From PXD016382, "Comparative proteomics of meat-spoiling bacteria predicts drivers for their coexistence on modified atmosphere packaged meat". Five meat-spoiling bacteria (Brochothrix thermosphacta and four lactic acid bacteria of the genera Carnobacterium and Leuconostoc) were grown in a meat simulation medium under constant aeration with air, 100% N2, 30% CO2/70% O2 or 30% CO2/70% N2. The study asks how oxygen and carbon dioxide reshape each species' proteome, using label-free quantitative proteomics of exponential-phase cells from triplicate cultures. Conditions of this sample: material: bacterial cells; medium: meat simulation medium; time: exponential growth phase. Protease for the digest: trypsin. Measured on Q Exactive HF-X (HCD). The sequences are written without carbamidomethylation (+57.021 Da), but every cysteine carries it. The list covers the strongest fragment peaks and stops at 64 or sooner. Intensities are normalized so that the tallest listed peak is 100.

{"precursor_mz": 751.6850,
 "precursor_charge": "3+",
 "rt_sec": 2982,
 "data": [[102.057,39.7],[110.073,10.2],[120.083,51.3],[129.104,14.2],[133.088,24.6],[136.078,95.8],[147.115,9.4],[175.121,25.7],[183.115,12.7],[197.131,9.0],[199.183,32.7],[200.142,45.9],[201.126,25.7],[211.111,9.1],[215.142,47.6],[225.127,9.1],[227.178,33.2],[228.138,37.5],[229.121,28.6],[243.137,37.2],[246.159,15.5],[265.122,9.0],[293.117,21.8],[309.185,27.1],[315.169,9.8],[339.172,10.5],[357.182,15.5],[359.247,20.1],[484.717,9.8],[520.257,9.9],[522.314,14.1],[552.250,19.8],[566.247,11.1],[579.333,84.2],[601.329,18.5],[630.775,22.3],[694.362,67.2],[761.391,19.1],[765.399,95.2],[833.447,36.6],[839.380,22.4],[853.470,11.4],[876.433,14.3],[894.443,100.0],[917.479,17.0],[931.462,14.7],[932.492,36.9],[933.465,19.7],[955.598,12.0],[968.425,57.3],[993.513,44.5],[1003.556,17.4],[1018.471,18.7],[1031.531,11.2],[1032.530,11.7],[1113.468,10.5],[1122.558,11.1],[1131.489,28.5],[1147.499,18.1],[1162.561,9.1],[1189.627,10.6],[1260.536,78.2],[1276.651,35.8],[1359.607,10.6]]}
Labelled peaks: 894.443 = y8, 136.078 = Y immonium, 765.399 = y7, 579.333 = y5, 1260.536 = b10, 694.362 = y6, 968.425 = b8, 120.083 = F immonium, 993.513 = y9, 102.057 = E immonium, 229.121 = internal EV, 1131.489 = b9, 175.121 = y1, 201.126 = internal EV-CO, 839.380 = b7, 630.775 = b10 2+, 293.117 = internal EY, 359.247 = y3, 246.159 = y2, 876.433 = y8-H2O, 522.314 = y4, 1122.558 = y10, 566.247 = b9 2+, 1359.607 = b11, 339.172 = y6-NH3 2+, 520.257 = b4, 484.717 = b8 2+, 211.111 = internal EV-H2O, 265.122 = internal EY-CO
Best hit: FTDRFGDEYEVEADGYLAR
Reliability: firm
Monoisotopic mass: 2252.0022 Da
Precursor mass error: +13.7 ppm
Share of listed intensity explained: 59%
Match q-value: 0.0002
Organism: Carnobacterium maltaromaticum
Measured neutral mass: 2252.033 Da